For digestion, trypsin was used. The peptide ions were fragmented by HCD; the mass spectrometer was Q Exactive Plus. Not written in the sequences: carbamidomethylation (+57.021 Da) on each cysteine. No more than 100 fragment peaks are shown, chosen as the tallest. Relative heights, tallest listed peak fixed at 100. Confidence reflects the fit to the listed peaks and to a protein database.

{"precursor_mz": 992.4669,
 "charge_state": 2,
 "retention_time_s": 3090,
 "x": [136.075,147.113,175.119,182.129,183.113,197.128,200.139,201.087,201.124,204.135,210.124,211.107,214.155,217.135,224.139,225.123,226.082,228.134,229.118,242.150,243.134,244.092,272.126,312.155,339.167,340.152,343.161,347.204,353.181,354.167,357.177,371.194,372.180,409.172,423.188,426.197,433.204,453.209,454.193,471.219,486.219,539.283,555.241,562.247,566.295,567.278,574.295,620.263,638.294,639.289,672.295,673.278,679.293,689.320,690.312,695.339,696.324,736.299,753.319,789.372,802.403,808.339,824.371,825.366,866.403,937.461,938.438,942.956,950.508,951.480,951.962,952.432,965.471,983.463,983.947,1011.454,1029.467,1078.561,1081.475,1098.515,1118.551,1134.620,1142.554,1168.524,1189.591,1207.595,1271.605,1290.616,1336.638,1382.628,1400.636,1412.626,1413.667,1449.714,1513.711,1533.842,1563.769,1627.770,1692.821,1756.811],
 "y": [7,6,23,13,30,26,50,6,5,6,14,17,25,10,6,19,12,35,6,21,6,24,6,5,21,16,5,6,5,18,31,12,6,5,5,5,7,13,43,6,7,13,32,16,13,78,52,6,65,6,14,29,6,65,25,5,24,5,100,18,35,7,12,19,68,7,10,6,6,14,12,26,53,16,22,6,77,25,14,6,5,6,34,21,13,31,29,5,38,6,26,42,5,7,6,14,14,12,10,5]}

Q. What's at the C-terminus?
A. R, arginine.

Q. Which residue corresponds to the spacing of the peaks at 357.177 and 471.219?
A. The peaks are 114.042 apart, matching asparagine (N) with residue mass 114.043.

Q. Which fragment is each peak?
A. 136.08 [imm Y], 175.12 [y1], 200.14 [a2], 201.12 [VE-CO internal], 210.12 [b2-H2O], 211.11 [b2-NH3], 225.12 [LE-H2O internal], 226.08 [EN-H2O internal], 228.13 [b2], 229.12 [VE internal], 243.13 [LE internal], 244.09 [EN internal], 339.17 [b3-H2O], 340.15 [b3-NH3], 343.16 [VEN internal], 347.20 [y3], 354.17 [LEE-H2O internal], 357.18 [b3], 372.18 [LEE internal], 453.21 [b4-H2O], 454.19 [b4-NH3], 471.22 [b4], 486.22 [ENLE internal], 566.30 [b5-H2O], 567.28 [b5-NH3], 574.30 [y6-CH4SO], 638.29 [y6], 689.32 [y7-CH4SO], 695.34 [b6-H2O], 696.32 [b6-NH3], 736.30 [y7-NH3], 753.32 [y7], 802.40 [y8-CH4SO], 824.37 [b7-H2O], 825.37 [b7-NH3], 866.40 [y8], 937.46 [b8-H2O], 938.44 [b8-NH3], 965.47 [y9-CH4SO], 983.46 [precursor-H2O²⁺], 983.95 [precursor-NH3²⁺], 1011.45 [y9-H2O], 1029.47 [y9], 1118.55 [b9], 1142.55 [y10], 1207.60 [y11-CH4SO], 1271.61 [y11], 1336.64 [y12-CH4SO], 1382.63 [y12-H2O], 1400.64 [y12], 1449.71 [y13-CH4SO], 1513.71 [y13], 1563.77 [y14-CH4SO], 1627.77 [y14], 1756.81 [y15]

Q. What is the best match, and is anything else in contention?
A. QVENLEELYIN[Deamidated]GSM[Oxidation]TAR
Confidence in the match: very high, 99%

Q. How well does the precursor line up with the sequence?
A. The error is -3.2 ppm, given a calculated m/z of 992.4700.

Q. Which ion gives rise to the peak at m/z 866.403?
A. m/z 866.403 is assigned as y8, that is, the last 8 residues (INGSMTAR), charge 1+.

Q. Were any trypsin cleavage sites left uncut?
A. It has none.